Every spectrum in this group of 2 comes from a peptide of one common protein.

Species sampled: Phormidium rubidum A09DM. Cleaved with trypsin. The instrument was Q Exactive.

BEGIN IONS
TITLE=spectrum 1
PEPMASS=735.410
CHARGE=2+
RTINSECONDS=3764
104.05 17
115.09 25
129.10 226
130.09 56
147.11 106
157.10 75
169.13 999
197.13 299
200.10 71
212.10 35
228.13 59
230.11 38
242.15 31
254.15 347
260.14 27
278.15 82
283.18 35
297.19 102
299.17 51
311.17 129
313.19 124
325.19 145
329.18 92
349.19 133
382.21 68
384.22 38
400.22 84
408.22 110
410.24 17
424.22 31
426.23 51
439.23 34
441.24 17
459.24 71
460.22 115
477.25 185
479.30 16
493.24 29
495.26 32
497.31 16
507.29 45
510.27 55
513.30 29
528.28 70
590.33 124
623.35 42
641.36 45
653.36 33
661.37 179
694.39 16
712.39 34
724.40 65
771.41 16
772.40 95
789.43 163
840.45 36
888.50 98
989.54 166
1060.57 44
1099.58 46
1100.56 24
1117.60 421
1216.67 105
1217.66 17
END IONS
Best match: GVPVGATVQAIQAMK
Probability correct: 0.99
Peaks accounted for: immonium M (104.05); a2+ (129.10); y1-NH3+ (130.09); y1+ (147.11); b2+ (157.10); internal-VP-CO (169.13); internal-VP (197.13); internal-QA (200.10); internal-GAT-H2O (212.10); internal-VQ (228.13); internal-GAT (230.11); internal-IQ (242.15); b3+ (254.15); y2-H2O+ (260.14); y2+ (278.15); internal-VQA (299.17); internal-TVQ-H2O (311.17); internal-QAI (313.19); internal-PVGA (325.19); internal-TVQ (329.18); y3+ (349.19); internal-AIQA (384.22); internal-ATVQ (400.22); b5+ (410.24); internal-PVGAT (426.23); y4-H2O+ (459.24); y4-NH3+ (460.22); y4+ (477.25); y5+ (590.33); y6+ (661.37); y7-NH3+ (772.40); y7+ (789.43); y8+ (888.50); y9+ (989.54); y11-H2O+ (1099.58); y11+ (1117.60); y12+ (1216.67)

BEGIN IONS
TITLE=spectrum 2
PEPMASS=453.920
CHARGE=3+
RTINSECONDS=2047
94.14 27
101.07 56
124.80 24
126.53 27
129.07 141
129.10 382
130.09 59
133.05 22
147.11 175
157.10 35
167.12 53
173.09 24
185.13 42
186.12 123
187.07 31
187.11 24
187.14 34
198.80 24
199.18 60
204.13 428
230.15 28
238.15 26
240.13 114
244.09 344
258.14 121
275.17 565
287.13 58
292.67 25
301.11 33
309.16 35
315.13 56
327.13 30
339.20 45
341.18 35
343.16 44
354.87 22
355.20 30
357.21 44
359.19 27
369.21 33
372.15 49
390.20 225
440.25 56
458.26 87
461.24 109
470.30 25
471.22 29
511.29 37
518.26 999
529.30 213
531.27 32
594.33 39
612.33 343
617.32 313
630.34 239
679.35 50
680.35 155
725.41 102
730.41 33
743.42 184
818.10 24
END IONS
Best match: KEVTATLVGADAGK
Probability correct: 0.99
Peaks accounted for: internal-GA-CO (101.07); internal-GA (129.07); y1-H2O+ (129.10); y1-NH3+ (130.09); y1+ (147.11); internal-VG (157.10); internal-TA (173.09); y2-H2O+ (186.12); internal-AD (187.07); y2-NH3+ (187.11); y2+ (204.13); a2+ (230.15); b2-H2O+ (240.13); internal-GAD (244.09); b2+ (258.14); y3+ (275.17); y7++ (309.16); internal-GADA (315.13); b3-H2O+ (339.20); internal-VGAD (343.16); b3+ (357.21); y4+ (390.20); b4-H2O+ (440.25); b4+ (458.26); y5+ (461.24); b5-H2O+ (511.29); y6+ (518.26); b5+ (529.30); b6-H2O+ (612.33); y7+ (617.32); b6+ (630.34); b7-H2O+ (725.41); y8+ (730.41); b7+ (743.42)

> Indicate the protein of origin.
Allophycocyanin (apcB, A0A078K4M9).

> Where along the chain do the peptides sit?
GVPVGATVQAIQAMK (120-134), KEVTATLVGADAGK (134-147).

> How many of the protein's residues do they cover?
Of the 155 residues in the protein, the peptides cover 28, or 18%.